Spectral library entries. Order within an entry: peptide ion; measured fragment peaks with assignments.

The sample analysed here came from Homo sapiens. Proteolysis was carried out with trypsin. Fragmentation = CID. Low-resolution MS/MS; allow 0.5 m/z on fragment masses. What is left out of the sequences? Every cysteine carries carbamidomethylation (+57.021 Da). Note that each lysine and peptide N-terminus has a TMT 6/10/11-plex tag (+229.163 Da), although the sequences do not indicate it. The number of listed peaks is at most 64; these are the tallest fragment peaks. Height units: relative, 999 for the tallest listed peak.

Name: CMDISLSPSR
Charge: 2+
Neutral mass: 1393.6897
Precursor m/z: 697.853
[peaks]
	230.13: 44
	299.19: 21
	324.16: 18
	342.23: 96 y3-NH3
	359.19: 56 y3
	362.22: 41 a1
	390.24: 106 b1
	429.26: 48
	446.28: 62 y4
	493.23: 22 a2
	521.21: 52 b2
	538.25: 20
	539.22: 33
	559.35: 31 y5
	564.22: 22
	635.57: 82
	636.25: 999 b3
	637.21: 192 b3 iso1
	646.32: 114 y6
	647.30: 25 y6 iso1
	652.53: 57
	665.92: 25
	673.86: 22
	676.92: 44
	680.00: 28
	682.94: 179
	688.99: 339 precursor-H2O^2+
	741.37: 57 y7-H2O
	742.42: 21
	749.31: 121 b4
	750.41: 24 b4 iso1
	759.39: 921 y7
	760.38: 229 y7 iso1
	761.33: 19
	818.28: 40 b5-H2O
	836.35: 97 b5
	837.33: 28 b5 iso1
	856.35: 19 y8-H2O
	874.41: 86 y8
	875.39: 23 y8 iso1
	921.40: 19
	931.42: 60 b6-H2O
	932.43: 23
	949.44: 110 b6
	950.48: 36 b6 iso1
	979.04: 22
	1005.51: 108 y9
	1006.45: 64 y9 iso1
	1008.58: 24
	1018.44: 70 b7-H2O
	1019.52: 28 b7-H2O iso1
	1036.50: 234 b7
	1037.58: 77 b7 iso1
	1165.62: 91
	1166.55: 21
	1220.54: 54 b9
	1221.53: 18 b9 iso1
	1222.61: 18
	1236.61: 71
	1237.56: 140
	1238.52: 119
	1239.53: 97
	1240.56: 128
	1241.67: 46
END
Confidence: near certain